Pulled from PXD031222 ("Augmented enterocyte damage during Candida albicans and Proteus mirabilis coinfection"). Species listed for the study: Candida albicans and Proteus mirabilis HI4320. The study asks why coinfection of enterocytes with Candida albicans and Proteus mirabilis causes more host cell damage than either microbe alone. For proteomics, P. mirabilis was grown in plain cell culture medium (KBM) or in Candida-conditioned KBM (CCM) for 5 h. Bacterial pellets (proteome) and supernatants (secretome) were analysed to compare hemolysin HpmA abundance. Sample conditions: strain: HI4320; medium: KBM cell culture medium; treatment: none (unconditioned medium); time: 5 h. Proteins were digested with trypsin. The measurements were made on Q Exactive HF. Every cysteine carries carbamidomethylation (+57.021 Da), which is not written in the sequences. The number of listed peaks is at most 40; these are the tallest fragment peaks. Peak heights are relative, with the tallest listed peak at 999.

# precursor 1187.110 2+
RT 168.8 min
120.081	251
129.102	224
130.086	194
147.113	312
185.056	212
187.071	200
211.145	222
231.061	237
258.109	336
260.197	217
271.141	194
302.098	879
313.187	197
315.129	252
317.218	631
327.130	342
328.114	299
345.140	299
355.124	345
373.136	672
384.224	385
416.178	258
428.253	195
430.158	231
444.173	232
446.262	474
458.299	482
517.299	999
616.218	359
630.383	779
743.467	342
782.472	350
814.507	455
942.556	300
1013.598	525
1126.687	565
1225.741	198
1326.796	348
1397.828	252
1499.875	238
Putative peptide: AN[Deamidated]DAAGDGTTTATVLAQAIIAEGLK
ID confidence: 0.95
Modified residues: deamidation on N2 | Theoretical neutral mass: 2372.2071 Da | Explained intensity: 82% | Cleavages seen: 19 of 24 | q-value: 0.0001 | Protein's organism: Proteus mirabilis | Precursor neutral mass: 2372.205 Da | Residues whose order the peaks leave open: A1-N2, G6-D7, G8-T11
Peaks accounted for:
517.30,y5
302.10,b3
630.38,y6
373.14,b4
317.22,y3
1126.69,y11
1013.60,y10
446.26,y4
814.51,y8
384.22,LAQA internal
616.22,b7
1326.80,y13
355.12,b4-H2O
743.47,y7
258.11,DAA internal
147.11,y1
942.56,y9
345.14,a4
416.18,a5
315.13,DAAG internal
1397.83,y14
231.06,N[Deamidated]D internal
444.17,b5
129.10,y1-H2O
260.20,y2
187.07,b2
1225.74,y12
313.19,LAQ internal
428.25,y4-H2O
271.14,AQA internal
130.09,y1-NH3